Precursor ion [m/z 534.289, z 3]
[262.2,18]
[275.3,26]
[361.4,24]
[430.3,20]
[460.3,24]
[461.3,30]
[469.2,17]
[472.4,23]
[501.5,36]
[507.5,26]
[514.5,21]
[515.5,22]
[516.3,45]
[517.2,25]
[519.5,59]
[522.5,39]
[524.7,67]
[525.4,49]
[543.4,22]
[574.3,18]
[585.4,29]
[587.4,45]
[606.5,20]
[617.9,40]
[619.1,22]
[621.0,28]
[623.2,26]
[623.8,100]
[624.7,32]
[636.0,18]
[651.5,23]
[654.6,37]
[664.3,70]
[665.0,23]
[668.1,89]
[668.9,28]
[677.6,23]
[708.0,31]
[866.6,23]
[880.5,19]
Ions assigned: 275.3 is y2, 461.3 is y4, 574.3 is y5, 361.4 is y6^2, 880.5 is b7, 514.5 is b8^2, 606.5 is b10^2, 664.3 is y11^2 or b11^2
Suggested sequence: C(cam)IHQILDFLADKK (90%)
Matched intensity: 17%
From protein: Uncharacterized protein (A0A8W8IGH8)
Location: 503-515
Organism: Magallana gigas
Residues whose order the peaks leave open: C1-D7

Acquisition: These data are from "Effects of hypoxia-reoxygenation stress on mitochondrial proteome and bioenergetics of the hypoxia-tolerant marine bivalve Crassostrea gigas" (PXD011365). The sample was obtained from Magallana gigas. Conditions of this sample: material: gill mitochondria; extract: phosphoprotein-enriched mitochondrial proteins. Digested with trypsin. Fragment m/z values are accurate only to about 0.5.